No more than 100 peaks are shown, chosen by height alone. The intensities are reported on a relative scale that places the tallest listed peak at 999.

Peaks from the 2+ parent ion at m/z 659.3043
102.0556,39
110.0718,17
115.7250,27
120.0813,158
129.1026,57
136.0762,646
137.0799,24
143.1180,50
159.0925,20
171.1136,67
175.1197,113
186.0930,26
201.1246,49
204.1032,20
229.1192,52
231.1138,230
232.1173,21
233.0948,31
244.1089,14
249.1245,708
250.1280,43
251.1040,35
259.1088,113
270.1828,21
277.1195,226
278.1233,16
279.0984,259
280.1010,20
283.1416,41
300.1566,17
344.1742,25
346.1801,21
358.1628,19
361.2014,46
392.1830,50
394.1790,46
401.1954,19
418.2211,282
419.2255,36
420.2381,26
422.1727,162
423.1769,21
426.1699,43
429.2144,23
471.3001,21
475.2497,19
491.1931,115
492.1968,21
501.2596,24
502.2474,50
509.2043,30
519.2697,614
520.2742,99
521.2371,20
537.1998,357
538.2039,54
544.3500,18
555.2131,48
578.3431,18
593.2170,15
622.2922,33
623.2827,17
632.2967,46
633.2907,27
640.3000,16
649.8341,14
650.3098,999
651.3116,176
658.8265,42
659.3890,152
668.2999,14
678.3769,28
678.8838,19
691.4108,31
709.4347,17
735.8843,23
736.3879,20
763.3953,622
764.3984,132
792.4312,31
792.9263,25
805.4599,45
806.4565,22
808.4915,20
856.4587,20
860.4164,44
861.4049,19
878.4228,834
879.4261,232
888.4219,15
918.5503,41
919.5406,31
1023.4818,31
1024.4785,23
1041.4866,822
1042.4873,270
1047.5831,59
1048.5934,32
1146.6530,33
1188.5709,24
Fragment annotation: 175.12 y1 +R, 361.20 y2 +W, 418.22 y3 +G, 519.27 y4 +T, 650.31 y5 +M, 763.40 y6 +L, 878.42 y7 +D, 1041.49 y8 +Y, 277.12 b2 +EF, 555.21 b4 +YD, 668.30 b5 +L, 344.17 y2-NH3, 401.20 y3-NH3, 501.26 y4-H2O, 502.25 y4-NH3, 632.30 y5-H2O, 860.42 y7-H2O, 1023.48 y8-H2O, 259.11 b2-H2O, 422.17 b3-H2O, 537.20 b4-H2O, 102.06 a1, 249.12 a2, 640.30 a5, 201.12 internal DL-CO, 229.12 internal DL, 233.09 internal MT, 244.11 internal GW, 251.10 internal YD-CO, 279.10 internal YD, 346.18 internal LMT, 392.18 internal YDL, 426.17 internal FYD, 120.08 immonium F, 136.08 immonium Y, 159.09 immonium W, 137.08 immonium Y+i, 250.13 a2+i, 278.12 b2+i, 280.10 internal YD+i, 419.23 y3+i, 423.18 b3-H2O+i, 520.27 y4+i, 538.20 b4-H2O+i, 651.31 y5+i, 764.40 y6+i, 879.43 y7+i, 1024.48 y8-H2O+i, 1042.49 y8+i
Sequences that fit: {"EFYDLMTGWR": 0.99}
Modified residues: none
Molecular formula: C61H84N14O17S
Precursor error: +6.1 ppm
Share of listed intensity explained: 83%
Backbone bonds with an ion: 8 of 9
Protein match: Vitamin B12-dependent ribonucleotide reductase (DVU_3379, Q725P5)
Location: 96-105
Protein's organism: Nitratidesulfovibrio vulgaris
Neutral mass: 1316.594 Da
Residues the ladder does not order: E1-F2

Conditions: Species in the dataset: Nitratidesulfovibrio vulgaris str. Hildenborough and Methanococcus maripaludis S2. Proteins were proteolysed with trypsin. Peptides were fragmented with HCD and the spectra were recorded on Orbitrap Exploris 480.